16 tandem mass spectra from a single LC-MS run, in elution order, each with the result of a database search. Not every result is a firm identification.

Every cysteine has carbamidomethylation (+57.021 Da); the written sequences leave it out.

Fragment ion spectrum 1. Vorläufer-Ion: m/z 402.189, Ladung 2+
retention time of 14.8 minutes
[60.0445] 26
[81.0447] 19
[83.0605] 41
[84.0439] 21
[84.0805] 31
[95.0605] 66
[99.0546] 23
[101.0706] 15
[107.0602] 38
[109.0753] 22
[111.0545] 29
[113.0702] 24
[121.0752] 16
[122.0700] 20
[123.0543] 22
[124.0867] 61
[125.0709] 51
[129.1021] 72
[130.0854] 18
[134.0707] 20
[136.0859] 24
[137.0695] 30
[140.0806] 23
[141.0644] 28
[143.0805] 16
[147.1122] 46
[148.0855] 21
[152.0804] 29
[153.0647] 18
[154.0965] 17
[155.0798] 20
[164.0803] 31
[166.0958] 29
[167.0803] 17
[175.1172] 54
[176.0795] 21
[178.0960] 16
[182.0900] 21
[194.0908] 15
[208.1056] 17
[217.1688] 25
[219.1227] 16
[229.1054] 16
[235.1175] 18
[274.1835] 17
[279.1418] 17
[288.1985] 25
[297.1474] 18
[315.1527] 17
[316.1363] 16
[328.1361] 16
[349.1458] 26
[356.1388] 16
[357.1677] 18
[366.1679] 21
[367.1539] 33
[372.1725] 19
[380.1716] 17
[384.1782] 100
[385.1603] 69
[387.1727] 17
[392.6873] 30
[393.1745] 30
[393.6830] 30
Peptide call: unidentified

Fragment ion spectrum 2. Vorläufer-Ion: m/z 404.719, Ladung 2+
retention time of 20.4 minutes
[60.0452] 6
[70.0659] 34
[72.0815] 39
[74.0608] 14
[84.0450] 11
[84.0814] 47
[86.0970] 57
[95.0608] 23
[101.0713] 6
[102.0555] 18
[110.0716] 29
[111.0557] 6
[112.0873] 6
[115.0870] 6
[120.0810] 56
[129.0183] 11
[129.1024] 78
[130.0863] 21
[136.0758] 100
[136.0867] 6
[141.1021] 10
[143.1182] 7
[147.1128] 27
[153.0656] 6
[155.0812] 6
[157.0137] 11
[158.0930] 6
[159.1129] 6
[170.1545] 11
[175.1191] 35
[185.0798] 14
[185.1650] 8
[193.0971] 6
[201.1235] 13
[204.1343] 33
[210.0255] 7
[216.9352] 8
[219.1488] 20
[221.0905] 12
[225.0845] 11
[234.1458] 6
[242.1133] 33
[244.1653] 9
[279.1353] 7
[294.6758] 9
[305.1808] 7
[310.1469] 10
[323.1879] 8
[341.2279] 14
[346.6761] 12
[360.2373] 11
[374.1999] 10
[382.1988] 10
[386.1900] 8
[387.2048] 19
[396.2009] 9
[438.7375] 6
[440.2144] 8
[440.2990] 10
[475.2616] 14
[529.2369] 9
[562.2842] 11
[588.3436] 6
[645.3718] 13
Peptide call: YGLDGRK
ID confidence: leaning
Ion assignments: 136.08 imm(Y) | 129.10 y1-H2O | 86.10 imm(L/I) | 84.08 imm(K-NH3) | 147.11 y1 | 130.09 y1-NH3 | 475.26 y4 | 645.37 y6 | 221.09 b2 | 360.24 y3 | 294.68 y5(2+) | 396.20 precursor-NH3(2+) | 323.19 y6(2+) | 193.10 a2 | 112.09 imm(R-NH3) | 588.34 y5

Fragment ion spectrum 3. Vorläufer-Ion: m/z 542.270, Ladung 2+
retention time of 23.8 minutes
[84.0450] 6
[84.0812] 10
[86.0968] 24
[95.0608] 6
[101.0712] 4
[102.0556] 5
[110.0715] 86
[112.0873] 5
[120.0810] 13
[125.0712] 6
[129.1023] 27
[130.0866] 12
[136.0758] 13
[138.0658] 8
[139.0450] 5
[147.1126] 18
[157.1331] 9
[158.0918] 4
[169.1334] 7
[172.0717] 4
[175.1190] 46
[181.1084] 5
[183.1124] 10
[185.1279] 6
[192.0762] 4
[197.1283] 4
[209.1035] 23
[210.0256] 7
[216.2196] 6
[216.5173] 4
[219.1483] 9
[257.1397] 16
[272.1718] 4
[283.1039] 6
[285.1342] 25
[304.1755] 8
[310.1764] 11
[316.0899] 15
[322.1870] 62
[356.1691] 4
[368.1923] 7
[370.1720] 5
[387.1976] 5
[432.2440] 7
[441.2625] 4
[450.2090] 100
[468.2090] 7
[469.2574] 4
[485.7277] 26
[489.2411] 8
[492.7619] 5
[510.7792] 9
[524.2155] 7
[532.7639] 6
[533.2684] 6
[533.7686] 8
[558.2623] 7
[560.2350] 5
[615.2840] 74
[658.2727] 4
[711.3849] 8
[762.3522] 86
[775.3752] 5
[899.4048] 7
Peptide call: unidentified

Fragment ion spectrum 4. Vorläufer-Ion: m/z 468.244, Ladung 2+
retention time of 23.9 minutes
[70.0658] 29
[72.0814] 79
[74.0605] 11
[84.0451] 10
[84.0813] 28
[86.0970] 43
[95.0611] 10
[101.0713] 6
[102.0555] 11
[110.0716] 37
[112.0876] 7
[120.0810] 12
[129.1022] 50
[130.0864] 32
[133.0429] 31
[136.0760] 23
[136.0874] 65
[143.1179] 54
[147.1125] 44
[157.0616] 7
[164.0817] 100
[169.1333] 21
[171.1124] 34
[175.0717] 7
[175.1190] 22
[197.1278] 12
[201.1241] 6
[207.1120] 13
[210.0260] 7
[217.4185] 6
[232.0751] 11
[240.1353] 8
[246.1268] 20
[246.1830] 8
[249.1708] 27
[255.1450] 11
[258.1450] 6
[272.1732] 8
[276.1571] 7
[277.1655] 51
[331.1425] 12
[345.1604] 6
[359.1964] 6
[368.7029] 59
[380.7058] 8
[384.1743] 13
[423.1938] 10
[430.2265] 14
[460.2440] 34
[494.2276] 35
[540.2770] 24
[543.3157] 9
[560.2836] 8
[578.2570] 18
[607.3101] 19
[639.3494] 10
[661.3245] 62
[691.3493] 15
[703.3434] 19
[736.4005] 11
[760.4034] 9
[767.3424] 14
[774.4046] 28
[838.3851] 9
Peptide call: no reliable match

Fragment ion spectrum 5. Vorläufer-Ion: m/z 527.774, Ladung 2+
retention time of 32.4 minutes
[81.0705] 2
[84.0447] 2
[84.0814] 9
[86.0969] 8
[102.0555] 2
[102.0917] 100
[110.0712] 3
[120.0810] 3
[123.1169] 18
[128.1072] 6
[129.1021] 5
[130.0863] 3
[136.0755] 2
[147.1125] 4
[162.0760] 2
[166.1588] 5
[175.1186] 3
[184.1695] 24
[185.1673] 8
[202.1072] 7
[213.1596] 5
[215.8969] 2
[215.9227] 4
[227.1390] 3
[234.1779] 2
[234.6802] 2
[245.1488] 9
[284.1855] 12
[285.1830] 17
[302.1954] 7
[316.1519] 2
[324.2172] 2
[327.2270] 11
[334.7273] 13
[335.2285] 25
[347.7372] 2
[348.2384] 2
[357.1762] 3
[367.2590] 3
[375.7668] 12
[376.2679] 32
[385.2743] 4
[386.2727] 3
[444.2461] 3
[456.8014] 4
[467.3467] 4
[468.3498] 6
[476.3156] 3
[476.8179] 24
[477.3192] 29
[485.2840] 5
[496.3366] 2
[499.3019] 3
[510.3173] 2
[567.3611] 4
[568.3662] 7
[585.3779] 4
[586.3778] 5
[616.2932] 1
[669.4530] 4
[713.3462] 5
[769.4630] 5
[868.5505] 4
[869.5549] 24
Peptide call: unidentified

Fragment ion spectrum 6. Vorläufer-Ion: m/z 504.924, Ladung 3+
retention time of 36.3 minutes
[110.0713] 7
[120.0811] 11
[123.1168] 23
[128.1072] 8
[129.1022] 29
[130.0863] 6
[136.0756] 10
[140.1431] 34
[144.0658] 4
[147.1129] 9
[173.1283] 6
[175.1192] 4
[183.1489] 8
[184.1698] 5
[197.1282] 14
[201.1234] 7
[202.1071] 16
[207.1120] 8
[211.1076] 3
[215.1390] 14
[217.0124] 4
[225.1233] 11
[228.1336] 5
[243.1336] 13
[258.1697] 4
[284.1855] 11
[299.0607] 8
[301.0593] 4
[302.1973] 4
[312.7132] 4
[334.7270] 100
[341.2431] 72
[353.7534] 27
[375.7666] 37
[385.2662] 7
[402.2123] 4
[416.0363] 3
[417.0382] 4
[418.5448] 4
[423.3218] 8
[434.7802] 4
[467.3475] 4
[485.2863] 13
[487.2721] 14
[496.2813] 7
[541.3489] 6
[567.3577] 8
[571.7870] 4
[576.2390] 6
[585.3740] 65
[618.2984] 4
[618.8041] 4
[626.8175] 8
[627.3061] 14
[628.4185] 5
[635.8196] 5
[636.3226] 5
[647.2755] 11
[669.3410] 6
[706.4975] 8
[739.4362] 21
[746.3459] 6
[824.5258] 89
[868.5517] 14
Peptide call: no peptide assigned

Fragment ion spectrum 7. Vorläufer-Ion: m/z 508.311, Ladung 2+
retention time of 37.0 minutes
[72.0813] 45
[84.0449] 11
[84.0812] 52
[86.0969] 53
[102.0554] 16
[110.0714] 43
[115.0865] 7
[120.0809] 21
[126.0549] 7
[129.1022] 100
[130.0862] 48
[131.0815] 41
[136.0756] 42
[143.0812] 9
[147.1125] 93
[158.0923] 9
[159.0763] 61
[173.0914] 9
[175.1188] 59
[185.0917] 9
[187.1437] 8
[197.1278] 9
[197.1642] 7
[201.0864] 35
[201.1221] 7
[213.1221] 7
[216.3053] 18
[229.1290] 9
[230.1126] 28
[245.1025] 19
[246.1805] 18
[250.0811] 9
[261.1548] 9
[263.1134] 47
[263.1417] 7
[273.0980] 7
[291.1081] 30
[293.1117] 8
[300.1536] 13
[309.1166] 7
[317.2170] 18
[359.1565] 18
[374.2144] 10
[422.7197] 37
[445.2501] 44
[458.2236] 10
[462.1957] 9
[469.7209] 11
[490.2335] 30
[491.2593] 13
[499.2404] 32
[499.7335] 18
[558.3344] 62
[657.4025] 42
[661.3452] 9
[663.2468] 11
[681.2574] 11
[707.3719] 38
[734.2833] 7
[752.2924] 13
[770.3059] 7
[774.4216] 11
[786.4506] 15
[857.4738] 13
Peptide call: no confident match

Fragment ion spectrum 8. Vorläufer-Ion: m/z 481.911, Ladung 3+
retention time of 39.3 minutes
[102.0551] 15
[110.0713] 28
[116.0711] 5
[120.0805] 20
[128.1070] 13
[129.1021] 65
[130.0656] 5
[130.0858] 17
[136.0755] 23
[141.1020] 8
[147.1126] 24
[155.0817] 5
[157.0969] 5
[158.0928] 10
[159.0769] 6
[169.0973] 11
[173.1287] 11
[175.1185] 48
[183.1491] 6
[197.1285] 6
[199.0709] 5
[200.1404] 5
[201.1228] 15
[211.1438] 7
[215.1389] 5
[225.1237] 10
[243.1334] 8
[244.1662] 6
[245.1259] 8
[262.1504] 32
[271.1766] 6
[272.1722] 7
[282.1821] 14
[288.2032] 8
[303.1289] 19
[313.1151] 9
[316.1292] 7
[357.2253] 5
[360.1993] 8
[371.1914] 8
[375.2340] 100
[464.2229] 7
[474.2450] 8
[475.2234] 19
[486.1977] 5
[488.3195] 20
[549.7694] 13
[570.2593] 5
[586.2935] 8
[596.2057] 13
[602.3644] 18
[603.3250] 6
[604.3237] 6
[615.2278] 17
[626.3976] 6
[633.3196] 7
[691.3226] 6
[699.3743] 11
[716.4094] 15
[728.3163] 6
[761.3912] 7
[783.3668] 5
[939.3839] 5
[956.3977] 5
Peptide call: none found

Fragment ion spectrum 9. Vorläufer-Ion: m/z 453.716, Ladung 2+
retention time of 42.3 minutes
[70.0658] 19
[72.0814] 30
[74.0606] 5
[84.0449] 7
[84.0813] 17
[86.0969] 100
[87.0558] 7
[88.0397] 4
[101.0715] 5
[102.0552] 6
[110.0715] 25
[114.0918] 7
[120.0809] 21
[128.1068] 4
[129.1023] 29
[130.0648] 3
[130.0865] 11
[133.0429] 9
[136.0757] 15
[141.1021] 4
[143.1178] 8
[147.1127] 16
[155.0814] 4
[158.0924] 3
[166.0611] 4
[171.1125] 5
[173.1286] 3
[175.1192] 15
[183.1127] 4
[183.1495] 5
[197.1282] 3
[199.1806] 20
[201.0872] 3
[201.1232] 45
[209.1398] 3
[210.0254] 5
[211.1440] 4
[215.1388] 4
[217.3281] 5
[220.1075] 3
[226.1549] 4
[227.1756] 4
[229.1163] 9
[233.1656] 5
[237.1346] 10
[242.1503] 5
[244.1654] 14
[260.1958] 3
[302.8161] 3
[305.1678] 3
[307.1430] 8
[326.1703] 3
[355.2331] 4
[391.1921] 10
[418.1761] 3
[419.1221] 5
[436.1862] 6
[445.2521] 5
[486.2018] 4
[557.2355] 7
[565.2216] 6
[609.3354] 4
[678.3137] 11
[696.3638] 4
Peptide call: DLLEECK
ID confidence: fairly confident
Taxon: Mus musculus; Residues the ladder does not order: D1-L2
Ion assignments: 86.10 imm(L/I) | 201.12 a2 | 129.10 y1-H2O | 84.08 imm(K-NH3) | 147.11 y1 | 678.31 y5 | 130.09 y1-NH3 | 229.12 b2 | 133.04 imm(C(cam)) | 307.14 y2 | 84.04 imm(E-H2O) | 102.06 imm(E) | 565.22 y4 | 436.19 y3 | 419.12 int. EEC | 88.04 a1 | 418.18 y3-H2O

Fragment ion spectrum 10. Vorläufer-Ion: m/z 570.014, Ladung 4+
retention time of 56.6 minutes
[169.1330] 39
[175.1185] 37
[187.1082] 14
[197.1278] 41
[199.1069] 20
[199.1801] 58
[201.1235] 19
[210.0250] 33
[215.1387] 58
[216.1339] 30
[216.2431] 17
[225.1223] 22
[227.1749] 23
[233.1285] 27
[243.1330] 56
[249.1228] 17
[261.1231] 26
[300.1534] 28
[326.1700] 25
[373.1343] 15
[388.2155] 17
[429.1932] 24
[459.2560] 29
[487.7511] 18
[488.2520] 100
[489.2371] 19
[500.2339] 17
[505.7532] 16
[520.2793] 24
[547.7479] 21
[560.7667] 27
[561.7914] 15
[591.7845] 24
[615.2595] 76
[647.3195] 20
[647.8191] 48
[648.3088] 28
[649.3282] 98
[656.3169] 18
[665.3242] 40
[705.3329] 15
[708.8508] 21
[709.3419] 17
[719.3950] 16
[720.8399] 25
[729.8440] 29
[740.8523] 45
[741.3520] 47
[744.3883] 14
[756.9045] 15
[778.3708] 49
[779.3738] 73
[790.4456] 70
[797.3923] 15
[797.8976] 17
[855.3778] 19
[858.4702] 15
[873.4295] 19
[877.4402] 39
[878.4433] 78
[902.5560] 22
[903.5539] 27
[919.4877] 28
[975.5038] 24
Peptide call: unassigned

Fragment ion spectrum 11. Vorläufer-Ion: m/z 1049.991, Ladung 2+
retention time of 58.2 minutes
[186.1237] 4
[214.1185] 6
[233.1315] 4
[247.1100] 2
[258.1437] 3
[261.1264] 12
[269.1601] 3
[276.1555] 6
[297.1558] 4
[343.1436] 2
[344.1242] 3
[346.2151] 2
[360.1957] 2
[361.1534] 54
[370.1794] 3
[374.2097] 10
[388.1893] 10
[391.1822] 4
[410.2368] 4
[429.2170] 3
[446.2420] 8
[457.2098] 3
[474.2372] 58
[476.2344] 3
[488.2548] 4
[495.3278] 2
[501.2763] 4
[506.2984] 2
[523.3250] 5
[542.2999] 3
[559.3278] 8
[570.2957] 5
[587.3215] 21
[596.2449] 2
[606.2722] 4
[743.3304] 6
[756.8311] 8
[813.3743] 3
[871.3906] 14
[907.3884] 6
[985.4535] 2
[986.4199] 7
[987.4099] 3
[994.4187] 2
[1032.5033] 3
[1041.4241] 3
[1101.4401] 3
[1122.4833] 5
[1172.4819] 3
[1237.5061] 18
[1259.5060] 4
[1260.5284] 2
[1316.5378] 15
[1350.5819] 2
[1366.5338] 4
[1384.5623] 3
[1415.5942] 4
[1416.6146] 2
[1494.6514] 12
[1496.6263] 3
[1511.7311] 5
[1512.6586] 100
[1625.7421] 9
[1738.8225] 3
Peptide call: none found

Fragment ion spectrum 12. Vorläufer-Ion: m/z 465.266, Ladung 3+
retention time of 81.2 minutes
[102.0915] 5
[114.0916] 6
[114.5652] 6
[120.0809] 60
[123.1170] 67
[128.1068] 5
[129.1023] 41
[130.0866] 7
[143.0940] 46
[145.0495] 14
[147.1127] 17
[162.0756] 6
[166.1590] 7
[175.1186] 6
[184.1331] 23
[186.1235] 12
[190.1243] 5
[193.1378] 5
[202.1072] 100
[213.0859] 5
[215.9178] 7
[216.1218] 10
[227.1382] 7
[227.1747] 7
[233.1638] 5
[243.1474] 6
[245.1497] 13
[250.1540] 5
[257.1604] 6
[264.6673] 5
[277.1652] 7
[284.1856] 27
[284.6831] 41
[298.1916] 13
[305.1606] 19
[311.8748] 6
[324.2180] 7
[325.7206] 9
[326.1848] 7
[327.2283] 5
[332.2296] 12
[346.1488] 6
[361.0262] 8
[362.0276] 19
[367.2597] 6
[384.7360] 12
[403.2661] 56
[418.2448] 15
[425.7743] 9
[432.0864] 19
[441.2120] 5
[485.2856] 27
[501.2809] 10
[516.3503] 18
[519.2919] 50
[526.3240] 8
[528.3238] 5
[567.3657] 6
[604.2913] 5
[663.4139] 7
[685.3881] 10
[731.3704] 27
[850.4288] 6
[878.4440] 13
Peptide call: no peptide assigned

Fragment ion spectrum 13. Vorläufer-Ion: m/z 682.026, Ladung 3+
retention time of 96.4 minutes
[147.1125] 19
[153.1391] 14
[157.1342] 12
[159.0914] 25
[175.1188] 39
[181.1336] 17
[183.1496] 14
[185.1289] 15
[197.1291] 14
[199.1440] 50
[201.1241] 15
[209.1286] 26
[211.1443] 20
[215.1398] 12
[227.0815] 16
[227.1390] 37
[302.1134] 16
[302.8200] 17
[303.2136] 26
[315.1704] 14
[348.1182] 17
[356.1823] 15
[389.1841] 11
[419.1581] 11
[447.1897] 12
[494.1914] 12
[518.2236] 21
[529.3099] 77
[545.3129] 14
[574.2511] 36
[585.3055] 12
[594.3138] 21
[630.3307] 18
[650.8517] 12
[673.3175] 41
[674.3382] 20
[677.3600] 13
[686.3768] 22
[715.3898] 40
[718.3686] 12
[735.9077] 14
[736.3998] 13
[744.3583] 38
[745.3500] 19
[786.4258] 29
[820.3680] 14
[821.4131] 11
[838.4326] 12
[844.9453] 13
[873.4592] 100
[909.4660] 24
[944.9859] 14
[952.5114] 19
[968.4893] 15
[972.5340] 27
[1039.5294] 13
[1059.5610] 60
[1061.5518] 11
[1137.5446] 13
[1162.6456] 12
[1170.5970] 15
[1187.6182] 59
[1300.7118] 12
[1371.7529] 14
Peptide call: no reliable match

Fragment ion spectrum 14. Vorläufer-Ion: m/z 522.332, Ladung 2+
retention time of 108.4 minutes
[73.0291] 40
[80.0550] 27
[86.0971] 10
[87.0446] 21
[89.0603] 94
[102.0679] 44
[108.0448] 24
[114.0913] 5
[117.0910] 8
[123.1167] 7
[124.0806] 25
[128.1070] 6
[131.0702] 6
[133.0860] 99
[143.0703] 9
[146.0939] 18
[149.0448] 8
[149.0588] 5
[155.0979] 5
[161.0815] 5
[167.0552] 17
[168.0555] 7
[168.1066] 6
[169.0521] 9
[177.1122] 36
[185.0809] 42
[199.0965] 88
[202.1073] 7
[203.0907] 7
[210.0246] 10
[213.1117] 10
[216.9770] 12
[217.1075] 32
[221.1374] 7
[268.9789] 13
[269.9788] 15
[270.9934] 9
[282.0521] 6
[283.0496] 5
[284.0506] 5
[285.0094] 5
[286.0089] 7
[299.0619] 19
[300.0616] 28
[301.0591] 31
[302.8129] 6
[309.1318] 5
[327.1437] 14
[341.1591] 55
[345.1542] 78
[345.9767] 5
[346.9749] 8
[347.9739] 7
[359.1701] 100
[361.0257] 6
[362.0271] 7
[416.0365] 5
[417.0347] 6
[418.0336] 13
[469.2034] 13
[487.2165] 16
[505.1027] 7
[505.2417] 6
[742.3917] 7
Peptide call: unidentified

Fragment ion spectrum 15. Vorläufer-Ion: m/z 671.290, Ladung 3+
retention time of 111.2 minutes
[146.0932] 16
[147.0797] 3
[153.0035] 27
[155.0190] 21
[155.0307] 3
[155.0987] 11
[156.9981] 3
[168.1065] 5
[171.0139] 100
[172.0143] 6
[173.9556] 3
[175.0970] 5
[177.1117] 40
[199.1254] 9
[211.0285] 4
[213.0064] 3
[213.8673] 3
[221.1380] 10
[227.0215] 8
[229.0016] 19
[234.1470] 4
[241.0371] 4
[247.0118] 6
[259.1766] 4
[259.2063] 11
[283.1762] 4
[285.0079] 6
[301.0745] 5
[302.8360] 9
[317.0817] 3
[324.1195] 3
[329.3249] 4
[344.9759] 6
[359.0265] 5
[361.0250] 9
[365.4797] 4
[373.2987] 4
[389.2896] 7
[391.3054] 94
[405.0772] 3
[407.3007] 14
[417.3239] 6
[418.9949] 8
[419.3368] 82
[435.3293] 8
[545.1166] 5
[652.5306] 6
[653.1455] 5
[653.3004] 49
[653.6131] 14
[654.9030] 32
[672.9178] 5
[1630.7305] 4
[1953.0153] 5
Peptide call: unassigned

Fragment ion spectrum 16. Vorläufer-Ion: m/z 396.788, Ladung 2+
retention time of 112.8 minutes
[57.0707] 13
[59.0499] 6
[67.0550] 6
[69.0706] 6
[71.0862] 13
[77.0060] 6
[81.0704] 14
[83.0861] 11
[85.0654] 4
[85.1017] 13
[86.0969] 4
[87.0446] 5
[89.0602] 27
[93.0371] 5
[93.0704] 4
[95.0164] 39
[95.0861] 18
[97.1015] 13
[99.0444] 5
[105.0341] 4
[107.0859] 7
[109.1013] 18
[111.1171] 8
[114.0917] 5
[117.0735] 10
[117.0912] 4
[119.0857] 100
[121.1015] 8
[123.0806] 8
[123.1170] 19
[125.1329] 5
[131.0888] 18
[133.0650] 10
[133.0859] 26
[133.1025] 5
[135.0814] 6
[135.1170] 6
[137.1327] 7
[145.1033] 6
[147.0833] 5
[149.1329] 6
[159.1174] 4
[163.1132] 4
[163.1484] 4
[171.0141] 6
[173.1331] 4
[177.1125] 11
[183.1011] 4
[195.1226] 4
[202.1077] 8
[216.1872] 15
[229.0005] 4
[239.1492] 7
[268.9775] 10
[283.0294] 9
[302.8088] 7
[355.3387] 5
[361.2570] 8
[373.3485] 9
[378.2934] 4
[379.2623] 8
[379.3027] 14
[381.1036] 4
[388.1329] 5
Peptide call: unidentified

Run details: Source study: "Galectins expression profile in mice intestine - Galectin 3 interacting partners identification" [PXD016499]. The sample comes from Mus musculus. Recorded for this sample: strain: C57BL/6; material: jejunum enterocytes. Digested with trypsin. Fragment ions were generated by HCD.